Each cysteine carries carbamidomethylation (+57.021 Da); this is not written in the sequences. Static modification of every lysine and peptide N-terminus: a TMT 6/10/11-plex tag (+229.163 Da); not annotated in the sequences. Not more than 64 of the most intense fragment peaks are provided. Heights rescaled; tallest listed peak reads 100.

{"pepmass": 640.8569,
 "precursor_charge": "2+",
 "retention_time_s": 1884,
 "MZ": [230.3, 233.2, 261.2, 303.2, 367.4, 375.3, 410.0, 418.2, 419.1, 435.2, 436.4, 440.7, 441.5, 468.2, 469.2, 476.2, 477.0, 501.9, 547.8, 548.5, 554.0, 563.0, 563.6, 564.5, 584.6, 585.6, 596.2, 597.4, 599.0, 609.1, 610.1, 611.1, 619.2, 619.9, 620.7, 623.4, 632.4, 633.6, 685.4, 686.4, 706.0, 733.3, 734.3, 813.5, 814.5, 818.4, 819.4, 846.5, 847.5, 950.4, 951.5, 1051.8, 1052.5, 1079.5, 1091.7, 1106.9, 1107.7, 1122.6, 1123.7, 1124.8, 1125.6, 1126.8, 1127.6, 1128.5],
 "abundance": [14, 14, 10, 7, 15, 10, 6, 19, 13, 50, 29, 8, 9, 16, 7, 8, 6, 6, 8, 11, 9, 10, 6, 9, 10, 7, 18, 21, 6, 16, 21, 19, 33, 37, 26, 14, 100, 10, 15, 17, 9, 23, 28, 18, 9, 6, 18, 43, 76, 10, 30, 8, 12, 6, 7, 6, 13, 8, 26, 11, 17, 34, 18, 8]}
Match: THQHIPYR (secure, 98%)
Molecular formula: C55[13C]4H90N17[15N]O14
Explained intensity: 22%
Bonds covered: 5 of 7
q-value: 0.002
Precursor neutral mass: 1279.699 Da
Residues whose order the peaks leave open: P6-R8
Fragment annotation:
y3 435.2
y5 685.4
y6 813.5
y7 950.4
y7++ 476.2
b2 468.2
b3 596.2
b4 733.3
b5 846.5
y3-NH3 418.2
a1 303.2
a5 818.4
b2 iso1 469.2
y6 iso1 814.5

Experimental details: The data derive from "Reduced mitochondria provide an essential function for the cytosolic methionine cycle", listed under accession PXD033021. The sample analysed here came from Paratrimastix pyriformis. Sample conditions: material: cells; tmt channels: differential centrifugation subcellular fractions (LOPIT). Proteolytic enzyme: trypsin. Mass spectrometer Orbitrap Fusion, fragmentation CID. MS2 resolution: low (0.5 m/z tolerance).